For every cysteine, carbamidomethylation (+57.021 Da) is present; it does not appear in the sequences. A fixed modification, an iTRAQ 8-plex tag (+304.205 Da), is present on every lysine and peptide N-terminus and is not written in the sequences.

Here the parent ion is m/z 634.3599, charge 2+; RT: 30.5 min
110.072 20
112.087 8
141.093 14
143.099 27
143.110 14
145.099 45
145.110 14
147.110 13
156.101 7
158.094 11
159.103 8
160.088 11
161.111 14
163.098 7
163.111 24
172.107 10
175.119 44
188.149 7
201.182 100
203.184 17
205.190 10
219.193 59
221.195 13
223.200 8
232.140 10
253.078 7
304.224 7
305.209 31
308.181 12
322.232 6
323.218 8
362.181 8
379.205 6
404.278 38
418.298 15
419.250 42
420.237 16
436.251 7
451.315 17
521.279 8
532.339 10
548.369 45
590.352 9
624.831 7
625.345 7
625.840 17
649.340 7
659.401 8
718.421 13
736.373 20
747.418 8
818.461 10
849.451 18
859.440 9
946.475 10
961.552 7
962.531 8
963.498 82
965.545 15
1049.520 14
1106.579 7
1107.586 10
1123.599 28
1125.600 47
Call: NISQAAFGR (very high, 99%)
Modifications: only the fixed ones; Molecular formula: C48[13C]7H90N17[15N]O16; Theoretical neutral mass: 1266.6987 Da; Precursor error: +5.1 ppm; Cleavages seen: 8 of 8; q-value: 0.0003; Source protein: Adenosylhomocysteinase (C7M84_010894, A0A423T3K1); Location: 51-59; Protein's organism: Penaeus vannamei; Order taken from the database: none
Peak labels: 112.09 immonium R-NH3; 158.09 y1-NH3; 175.12 y1; 232.14 y2; 305.21 whole tag; 362.18 y3-NH3; 379.21 y3; 419.25 b1; 521.28 y5; 532.34 b2; 625.35 parent-H2O++; 625.84 parent-NH3++; 649.34 y6; 736.37 y7; 747.42 b4; 818.46 b5; 849.45 y8

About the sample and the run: Biological source: Penaeus vannamei. Recorded for this sample: material: hepatopancreas; treatment: white spot syndrome virus infection; time: 12 h post infection. Cleaved with trypsin. What were the spectra measured on? Q Exactive HF.